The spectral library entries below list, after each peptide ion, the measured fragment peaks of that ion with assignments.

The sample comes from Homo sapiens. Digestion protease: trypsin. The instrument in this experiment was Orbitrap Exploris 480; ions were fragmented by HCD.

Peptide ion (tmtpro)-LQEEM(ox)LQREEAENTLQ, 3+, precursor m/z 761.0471
110.071: 11
115.086: 4
120.081: 5
136.076: 8
143.081: 3
147.076: 100 = y1
147.081: 4
155.082: 4
169.133: 6
171.076: 8
175.119: 11
179.170: 3
187.144: 6
198.087: 10
201.087: 3
216.098: 8
230.170: 18
232.176: 4
233.180: 9
242.113: 4
243.134: 7 = y2-NH3
260.160: 18 = y2
305.214: 19 = tag ion
309.119: 6
323.224: 14
327.128: 3
350.710: 3
362.236: 5
388.288: 8
390.303: 6 = a1
404.282: 7
418.298: 22 = b1
440.280: 5
451.319: 18
544.281: 3
546.356: 17 = b2
547.327: 4
564.403: 5
604.841: 12
633.352: 8
647.401: 3 = a3
648.350: 4
663.471: 10
668.658: 5
668.888: 6
673.459: 5
674.862: 3 = b8^2
675.398: 17 = b3
682.887: 4
721.434: 3
721.906: 4
725.390: 4
728.909: 5
732.421: 10
739.386: 6 = b9^2
748.371: 3
763.870: 4
771.907: 25
789.910: 10
803.906: 33 = b10^2
804.440: 16 = b4
807.428: 12
828.927: 4
839.424: 36 = b11^2
852.465: 4
857.947: 8
871.443: 5
871.946: 39
887.477: 4 = b5-CH4SO
889.950: 13
903.945: 47 = b12^2
907.473: 3
914.971: 4
920.453: 4
928.464: 5
928.967: 45
940.415: 4
946.970: 6
951.474: 6 = b5
951.960: 5 = b13-H2O^2
956.484: 5
956.982: 7
957.482: 18
960.967: 37 = b13^2
964.991: 5
965.495: 21
970.488: 25
979.494: 18
988.985: 3
989.484: 9
997.493: 15
1002.485: 22 = b14-H2O^2
1011.492: 20 = b14^2
1022.038: 3
1064.573: 5
1090.523: 6
1128.625: 3 = b7-CH4SO
1167.272: 3
1365.724: 8
1769.839: 4
Assignment confidence: near certain, 99%